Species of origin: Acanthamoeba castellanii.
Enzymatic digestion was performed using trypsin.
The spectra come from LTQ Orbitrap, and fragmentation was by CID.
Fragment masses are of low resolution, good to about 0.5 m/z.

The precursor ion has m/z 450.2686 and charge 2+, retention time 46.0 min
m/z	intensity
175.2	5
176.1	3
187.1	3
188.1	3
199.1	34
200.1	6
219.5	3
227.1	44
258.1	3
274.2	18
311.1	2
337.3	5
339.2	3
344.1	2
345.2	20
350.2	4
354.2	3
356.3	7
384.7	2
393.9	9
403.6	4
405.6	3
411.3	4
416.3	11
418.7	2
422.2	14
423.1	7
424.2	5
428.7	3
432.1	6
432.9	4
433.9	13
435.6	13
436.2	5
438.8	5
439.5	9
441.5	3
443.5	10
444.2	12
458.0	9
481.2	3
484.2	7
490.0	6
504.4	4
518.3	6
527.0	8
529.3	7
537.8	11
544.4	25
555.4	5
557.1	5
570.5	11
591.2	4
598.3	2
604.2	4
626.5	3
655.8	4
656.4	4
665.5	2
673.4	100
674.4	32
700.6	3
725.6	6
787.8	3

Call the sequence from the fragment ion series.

For the precursor at m/z 450.2686 in charge state 2+, the neutral mass is 898.523 Da.

y ladder as read from the C-terminus, with water plus a proton (19.018) as the base:
y1 175.2: +156.2 = R
y2 274.2: +99.0 = V
y3 345.2: +71.0 = A
y4 416.3: +71.1 = A
y5 544.4: +128.1 = K/Q
y6 673.4: +129.0 = E
Mass difference, last y ion to MH+: 226.1 = a gap that could be E + P, or L/I + L/I

b ladder, starting at 1.007 for a proton, read from the N-terminus:
b2 227.1: +226.1 = a gap that could be E + P, or L/I + L/I
b3 356.3: +129.2 = E
b4 484.2: +127.9 = K/Q
b5 555.4: +71.2 = A
Difference between MH+ less water and the last b ion: 326.1 = maybe Y + Y

These steps get as far as {226.1}E(K/Q)AAVR, leaving the gaps open.

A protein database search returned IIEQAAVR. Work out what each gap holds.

226.1 Da is II, whose residues add up to 226.168.
Calculated mass 898.524 Da; observed 898.523 Da.

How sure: secure, 99%
Matched peaks:
* 175.2 = y1
* 274.2 = y2
* 345.2 = y3
* 416.3 = y4
* 544.4 = y5
* 673.4 = y6
* 393.9 = y7++
* 227.1 = b2
* 356.3 = b3
* 484.2 = b4
* 555.4 = b5
* 199.1 = a2
* 598.3 = a6
* 674.4 = y6 isotope